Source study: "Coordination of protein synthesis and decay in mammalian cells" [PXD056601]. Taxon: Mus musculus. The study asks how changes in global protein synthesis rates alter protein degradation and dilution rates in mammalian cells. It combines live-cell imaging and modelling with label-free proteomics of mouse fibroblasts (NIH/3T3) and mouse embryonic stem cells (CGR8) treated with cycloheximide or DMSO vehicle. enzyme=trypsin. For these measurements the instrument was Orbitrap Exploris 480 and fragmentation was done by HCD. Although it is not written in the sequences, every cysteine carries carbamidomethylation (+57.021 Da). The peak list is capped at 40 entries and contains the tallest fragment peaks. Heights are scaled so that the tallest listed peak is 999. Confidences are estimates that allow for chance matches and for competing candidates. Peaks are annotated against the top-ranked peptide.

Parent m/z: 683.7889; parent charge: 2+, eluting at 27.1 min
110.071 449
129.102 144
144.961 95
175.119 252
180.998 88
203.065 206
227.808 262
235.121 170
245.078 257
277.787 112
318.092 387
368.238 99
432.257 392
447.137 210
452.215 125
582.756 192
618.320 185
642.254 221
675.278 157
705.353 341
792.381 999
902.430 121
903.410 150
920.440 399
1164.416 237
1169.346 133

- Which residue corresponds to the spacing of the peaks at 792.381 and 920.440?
  Delta = 128.059; match: glutamine (Q) (residue mass 128.059).

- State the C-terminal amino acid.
  Arginine, symbol R.

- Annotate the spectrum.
  792.381 -> y(7), 920.440 -> y(8), 432.257 -> y(3), 318.092 -> b(3), 705.353 -> y(6), 245.078 -> DE internal, 175.119 -> y(1), 447.137 -> b(4), 203.065 -> b(2), 582.756 -> y(10)^2+, 618.320 -> y(5), 675.278 -> precursor-NH3^2+, 903.410 -> y(8)-NH3, 452.215 -> y(8)-NH3^2+, 902.430 -> y(8)-H2O

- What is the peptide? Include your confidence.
  1. SDDEQSSADKER [confident, 99%]

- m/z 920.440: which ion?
  m/z 920.440 is y(8): the last 8 residues (QSSADKER), charge 1+.